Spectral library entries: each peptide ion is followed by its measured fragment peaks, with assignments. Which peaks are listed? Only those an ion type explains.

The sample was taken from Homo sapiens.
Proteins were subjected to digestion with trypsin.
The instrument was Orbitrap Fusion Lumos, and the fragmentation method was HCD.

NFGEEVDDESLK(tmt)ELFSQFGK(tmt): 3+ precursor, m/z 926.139
x = 120.080, height = 877, ion = imm F
x = 187.071, height = 151, ion = int. GE
x = 230.170, height = 970, ion = cleaved tag
x = 234.123, height = 999, ion = a2+
x = 245.092, height = 187, ion = b2-NH3+
x = 262.118, height = 560, ion = b2+
x = 316.112, height = 150, ion = int. GEE
x = 319.139, height = 259, ion = b3+
x = 334.140, height = 206, ion = int. FGE
x = 376.276, height = 461, ion = y1+
x = 433.297, height = 689, ion = y2+
x = 448.180, height = 144, ion = b4+
x = 577.224, height = 162, ion = b5+
x = 580.364, height = 773, ion = y3+
x = 600.394, height = 158, ion = int. LK(tmt)E
x = 687.420, height = 132, ion = int. ESLK(tmt)
x = 691.394, height = 135, ion = y4-NH3+
x = 708.425, height = 199, ion = y4+
x = 771.459, height = 343, ion = y9++
x = 795.453, height = 715, ion = y5+
x = 871.513, height = 657, ion = y11++
x = 936.033, height = 595, ion = y12++
x = 942.522, height = 665, ion = y6+
x = 993.550, height = 635, ion = y13++
x = 1042.064, height = 133, ion = y14-H2O++
x = 1051.062, height = 999, ion = y14++
x = 1055.612, height = 263, ion = y7+
x = 1091.583, height = 163, ion = y15-H2O++
x = 1100.594, height = 753, ion = y15++
x = 1165.123, height = 323, ion = y16++
x = 1184.650, height = 255, ion = y8+
x = 1258.150, height = 694, ion = y18++
Conf.: 0.99

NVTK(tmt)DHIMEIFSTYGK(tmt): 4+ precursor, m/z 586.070
x = 110.071, height = 28, ion = imm H
x = 120.080, height = 291, ion = imm F
x = 136.075, height = 397, ion = imm Y
x = 186.123, height = 59, ion = a2+
x = 230.170, height = 81, ion = cleaved tag
x = 237.123, height = 74, ion = int. TY-CO
x = 261.090, height = 25, ion = int. ME
x = 265.118, height = 14, ion = int. TY
x = 298.684, height = 63, ion = y3++
x = 374.174, height = 29, ion = int. IME
x = 376.276, height = 159, ion = y1+
x = 433.297, height = 999, ion = y2+
x = 453.754, height = 14, ion = b6-H2O++
x = 454.247, height = 31, ion = b6-NH3++
x = 462.759, height = 278, ion = b6++
x = 510.295, height = 22, ion = b7-H2O++
x = 510.789, height = 30, ion = b7-NH3++
x = 519.300, height = 279, ion = b7++
x = 574.340, height = 32, ion = int. TK(tmt)D
x = 575.819, height = 16, ion = b8-H2O++
x = 576.311, height = 28, ion = b8-NH3++
x = 596.360, height = 363, ion = y3+
x = 640.337, height = 35, ion = b9-H2O++
x = 640.831, height = 73, ion = b9-NH3++
x = 649.341, height = 850, ion = b9++
x = 672.424, height = 25, ion = b4+
x = 696.879, height = 21, ion = b10-H2O++
x = 705.884, height = 284, ion = b10++
x = 711.399, height = 18, ion = int. TK(tmt)DH
x = 779.417, height = 43, ion = b11++
x = 779.919, height = 46, ion = b11++ isotope
x = 784.438, height = 62, ion = y5+
x = 787.449, height = 79, ion = b5+
x = 813.928, height = 57, ion = b12-H2O++
x = 814.429, height = 64, ion = b12-H2O++ isotope
x = 896.511, height = 17, ion = a6+
x = 924.508, height = 59, ion = b6+
x = 1037.589, height = 30, ion = b7+
Conf.: 0.99

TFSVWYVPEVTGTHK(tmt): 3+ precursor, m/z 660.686
x = 110.071, height = 42, ion = imm H
x = 120.081, height = 221, ion = imm F
x = 136.076, height = 109, ion = imm Y
x = 159.092, height = 283, ion = imm W
x = 199.108, height = 87, ion = int. PE-CO
x = 221.129, height = 999, ion = a2+
x = 227.103, height = 300, ion = int. PE
x = 230.171, height = 216, ion = cleaved tag
x = 249.124, height = 317, ion = b2+
x = 257.171, height = 57, ion = y2++
x = 286.156, height = 106, ion = int. VW
x = 318.146, height = 582, ion = b3-H2O+
x = 322.156, height = 380, ion = int. WY-CO
x = 326.172, height = 202, ion = int. VPE
x = 336.156, height = 160, ion = b3+
x = 350.151, height = 225, ion = int. WY
x = 373.188, height = 159, ion = int. SVW
x = 376.277, height = 518, ion = y1+
x = 386.730, height = 132, ion = y5++
x = 417.214, height = 90, ion = b4-H2O+
x = 427.217, height = 38, ion = int. PEVT
x = 436.265, height = 174, ion = y6++
x = 449.221, height = 94, ion = int. VWY
x = 500.785, height = 71, ion = y7++
x = 513.336, height = 324, ion = y2+
x = 536.251, height = 49, ion = int. SVWY
x = 540.307, height = 126, ion = y8-H2O++
x = 540.809, height = 128, ion = y8-H2O++ isotope
x = 549.313, height = 887, ion = y8++
x = 598.846, height = 141, ion = y9++
x = 614.384, height = 117, ion = y3+
x = 671.405, height = 281, ion = y4+
x = 772.452, height = 397, ion = y5+
x = 871.520, height = 151, ion = y6+
x = 1000.560, height = 72, ion = y7+
x = 1079.602, height = 42, ion = y8-H2O+
x = 1097.615, height = 773, ion = y8+
x = 1196.678, height = 50, ion = y9+
x = 1197.686, height = 56, ion = y9+ isotope
Conf.: 0.99

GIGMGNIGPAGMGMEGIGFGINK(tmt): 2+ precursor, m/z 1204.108
x = 189.069, height = 41, ion = int. GM
x = 226.117, height = 50, ion = int. GPA
x = 228.134, height = 133, ion = b3+
x = 230.169, height = 225, ion = cleaved tag
x = 285.156, height = 47, ion = int. GNI
x = 303.112, height = 57, ion = int. MGN
x = 360.134, height = 83, ion = int. GMGN
x = 376.276, height = 257, ion = y1+
x = 414.180, height = 65, ion = int. PAGMG
x = 473.291, height = 44, ion = y2-NH3+
x = 490.318, height = 340, ion = y2+
x = 512.227, height = 40, ion = b6-H2O+
x = 513.213, height = 208, ion = b6-NH3+
x = 530.236, height = 53, ion = b6+
x = 603.403, height = 105, ion = y3+
x = 626.299, height = 150, ion = b7-NH3+
x = 643.325, height = 56, ion = b7+
x = 660.424, height = 430, ion = y4+
x = 683.319, height = 71, ion = b8-NH3+
x = 807.493, height = 173, ion = y5+
x = 854.438, height = 110, ion = y15++
x = 864.514, height = 999, ion = y6+
x = 882.956, height = 66, ion = y16++
x = 977.594, height = 157, ion = y7+
x = 1034.618, height = 538, ion = y8+
x = 1145.655, height = 50, ion = y9-H2O+
x = 1163.664, height = 270, ion = y9+
x = 1294.711, height = 117, ion = y10+
x = 1351.722, height = 385, ion = y11+
x = 1482.765, height = 110, ion = y12+
x = 1539.779, height = 181, ion = y13+
x = 1707.887, height = 78, ion = y15+
x = 1764.890, height = 86, ion = y16+
Conf.: 0.99

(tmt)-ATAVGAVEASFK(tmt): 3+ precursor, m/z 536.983
x = 120.080, height = 83, ion = imm F
x = 155.081, height = 19, ion = int. TA-H2O
x = 173.092, height = 27, ion = int. TA
x = 201.123, height = 27, ion = int. VE-CO
x = 229.118, height = 77, ion = int. VE
x = 230.170, height = 166, ion = cleaved tag
x = 262.175, height = 25, ion = y2++
x = 301.207, height = 24, ion = b1+
x = 376.276, height = 495, ion = y1+
x = 402.255, height = 33, ion = b2+
x = 445.295, height = 17, ion = a3+
x = 473.292, height = 155, ion = b3+
x = 523.344, height = 332, ion = y2+
x = 572.361, height = 130, ion = b4+
x = 592.362, height = 22, ion = y3-H2O+
x = 610.376, height = 403, ion = y3+
x = 629.382, height = 575, ion = b5+
x = 663.404, height = 39, ion = y4-H2O+
x = 672.424, height = 95, ion = a6+
x = 681.413, height = 296, ion = y4+
x = 700.419, height = 999, ion = b6+
x = 771.491, height = 18, ion = a7+
x = 792.446, height = 70, ion = y5-H2O+
x = 799.487, height = 195, ion = b7+
x = 810.455, height = 188, ion = y5+
x = 900.531, height = 17, ion = a8+
x = 928.529, height = 68, ion = b8+
x = 1068.584, height = 27, ion = b10-H2O+
Conf.: 0.99